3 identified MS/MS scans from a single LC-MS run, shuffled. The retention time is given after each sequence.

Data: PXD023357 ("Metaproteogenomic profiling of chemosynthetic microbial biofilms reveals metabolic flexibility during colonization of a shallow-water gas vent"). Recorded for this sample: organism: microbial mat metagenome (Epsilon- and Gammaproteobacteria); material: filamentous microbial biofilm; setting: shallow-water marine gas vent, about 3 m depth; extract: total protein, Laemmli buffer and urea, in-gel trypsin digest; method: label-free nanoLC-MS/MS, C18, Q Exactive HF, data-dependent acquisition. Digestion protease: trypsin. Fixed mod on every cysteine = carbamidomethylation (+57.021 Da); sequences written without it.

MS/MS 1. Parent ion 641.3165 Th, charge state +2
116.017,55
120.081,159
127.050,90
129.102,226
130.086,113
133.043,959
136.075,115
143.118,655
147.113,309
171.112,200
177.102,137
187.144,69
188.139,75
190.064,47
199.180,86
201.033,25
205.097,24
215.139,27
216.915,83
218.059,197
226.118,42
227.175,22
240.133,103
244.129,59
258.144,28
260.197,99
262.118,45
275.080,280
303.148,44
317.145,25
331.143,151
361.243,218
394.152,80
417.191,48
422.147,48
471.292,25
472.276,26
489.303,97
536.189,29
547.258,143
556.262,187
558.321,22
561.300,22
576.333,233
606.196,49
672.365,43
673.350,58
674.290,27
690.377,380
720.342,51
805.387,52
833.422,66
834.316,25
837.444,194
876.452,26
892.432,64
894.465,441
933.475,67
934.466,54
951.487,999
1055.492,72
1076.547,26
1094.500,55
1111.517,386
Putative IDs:
  GLCGGFNSQTIK, confident
Annotated peaks:
951.487,y9
133.043,immonium C(cam)
143.118,a2
894.465,y8
1111.517,y10
690.377,y6
147.113,y1
275.080,int CGG
576.333,y5
129.102,y1-H2O
361.243,y3
171.112,b2
218.059,int CG
837.444,y7
556.262,y10 2+
120.081,immonium F
331.143,b3
547.258,y10-H2O 2+
177.102,int GF-CO
130.086,y1-NH3
260.197,y2
489.303,y4
187.144,int TI-CO
933.475,y9-H2O
673.350,y6-NH3
1094.500,y10-NH3
934.466,y9-NH3
422.147,int CGGF
190.064,int CG-CO
262.118,int FN
303.148,a3
672.365,y6-H2O
215.139,int TI
876.452,y8-H2O
472.276,y4-NH3
317.145,int SQT
471.292,y4-H2O
205.097,int GF
558.321,y5-H2O
Retention time: 68.2 min

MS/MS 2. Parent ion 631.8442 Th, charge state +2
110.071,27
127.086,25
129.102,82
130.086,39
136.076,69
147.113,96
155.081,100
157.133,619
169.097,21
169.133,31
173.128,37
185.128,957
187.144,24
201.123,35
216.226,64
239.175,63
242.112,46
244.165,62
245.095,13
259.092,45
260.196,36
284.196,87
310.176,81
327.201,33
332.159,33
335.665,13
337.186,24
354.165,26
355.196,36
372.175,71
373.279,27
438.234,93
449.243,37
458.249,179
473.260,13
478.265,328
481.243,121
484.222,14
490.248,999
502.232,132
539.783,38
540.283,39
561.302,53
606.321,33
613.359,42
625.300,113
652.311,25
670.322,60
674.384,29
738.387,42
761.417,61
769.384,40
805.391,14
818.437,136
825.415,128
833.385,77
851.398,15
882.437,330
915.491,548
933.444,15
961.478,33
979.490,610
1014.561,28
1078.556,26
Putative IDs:
  AIVPGSIM(ox)PAYK, confident
Annotated peaks:
490.248,y9 2+
185.128,b2
157.133,a2
979.490,y9
915.491,y9-CH4SO
882.437,y8
478.265,y4
458.249,y9-CH4SO 2+
818.437,y8-CH4SO
502.232,int PGSIM(ox)
825.415,y7
481.243,y9-H2O 2+
625.300,y5
155.081,int PG
147.113,y1
284.196,b3
129.102,y1-H2O
310.176,y2
136.076,immonium Y
761.417,y7-CH4SO
561.302,y5-CH4SO
242.112,int PGS
738.387,y6
130.086,y1-NH3
540.283,y10 2+ isotope
539.783,y10 2+
173.128,int SI-CO
355.196,int PGSI
201.123,int SI
332.159,int PAY
961.478,y9-H2O
674.384,y6-CH4SO
1014.561,y10-CH4SO
1078.556,y10
127.086,int PG-CO
169.097,int PA
245.095,int M(ox)P
Retention time: 86.4 min

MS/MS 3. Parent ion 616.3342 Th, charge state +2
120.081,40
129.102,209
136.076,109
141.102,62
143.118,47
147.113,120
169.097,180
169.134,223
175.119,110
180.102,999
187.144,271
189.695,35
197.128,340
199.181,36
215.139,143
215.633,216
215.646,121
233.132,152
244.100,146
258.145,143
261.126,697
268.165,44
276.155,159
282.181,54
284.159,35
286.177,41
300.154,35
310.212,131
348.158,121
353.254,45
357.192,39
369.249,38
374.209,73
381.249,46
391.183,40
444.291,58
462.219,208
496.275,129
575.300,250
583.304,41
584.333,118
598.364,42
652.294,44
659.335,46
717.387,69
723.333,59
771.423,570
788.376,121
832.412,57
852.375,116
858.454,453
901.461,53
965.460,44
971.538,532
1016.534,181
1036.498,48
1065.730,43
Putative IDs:
  IM(ox)LSPVLAN(deam)EK, confident
Annotated peaks:
261.126,b2
771.423,y7
971.538,y9
858.454,y8
197.128,b2-CH4SO
575.300,y5
129.102,y1-H2O
462.219,y4
276.155,y2
233.132,a2
258.145,y2-H2O
310.212,b3-CH4SO
496.275,int PVLAN(deam)
348.158,int M(ox)LS
147.113,y1
584.333,precursor-CH4SO 2+
374.209,b3
381.249,int PVLA
391.183,y3
284.159,int SPV
300.154,int LAN(deam)
Retention time: 97.3 min